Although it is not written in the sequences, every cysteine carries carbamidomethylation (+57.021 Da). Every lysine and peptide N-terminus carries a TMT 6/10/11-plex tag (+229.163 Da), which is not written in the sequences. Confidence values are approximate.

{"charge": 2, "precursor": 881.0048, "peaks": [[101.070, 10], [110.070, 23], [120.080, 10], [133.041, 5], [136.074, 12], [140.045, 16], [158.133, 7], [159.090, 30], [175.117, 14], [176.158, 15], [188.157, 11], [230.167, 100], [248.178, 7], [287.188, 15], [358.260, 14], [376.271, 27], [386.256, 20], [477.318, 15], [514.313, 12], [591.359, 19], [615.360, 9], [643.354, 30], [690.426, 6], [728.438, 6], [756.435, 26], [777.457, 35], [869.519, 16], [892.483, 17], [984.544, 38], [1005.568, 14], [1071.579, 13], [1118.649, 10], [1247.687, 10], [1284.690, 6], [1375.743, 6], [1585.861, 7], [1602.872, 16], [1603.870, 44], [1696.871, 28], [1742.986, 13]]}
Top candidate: GVQELIDSVNTK
ID confidence: very high, 99%
Theoretical neutral mass: 1760.0086 Da | Cleavages seen: 11 of 11 | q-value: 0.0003 | From protein: Uncharacterized protein (NEMVEDRAFT_v1g247286, A7STC2) | Location: 89-100 | Protein's organism: Nematostella vectensis | Order taken from the database: none
Peaks accounted for: cleaved tag = 230.167; b7 = 984.544; y5 = 777.457; b4 = 643.354; y1 = 376.271; b5 = 756.435; b2 = 386.256; y3 = 591.359; y6 = 892.483; b6 = 869.519; b1 = 287.188; y2 = 477.318; a2 = 358.260; y7 = 1005.568; b8 = 1071.579; b3 = 514.313; y8 = 1118.649; y9 = 1247.687; Imm-Q = 101.070; a4 = 615.360; b10 = 1284.690; y4 = 690.426; a5 = 728.438; y10 = 1375.743

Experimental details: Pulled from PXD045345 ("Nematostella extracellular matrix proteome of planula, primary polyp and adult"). This one is from Nematostella vectensis. The sample: material: decellularized mesoglea (extracellular matrix). Protein digestion was performed with trypsin. Mass spectrometer used: Q Exactive.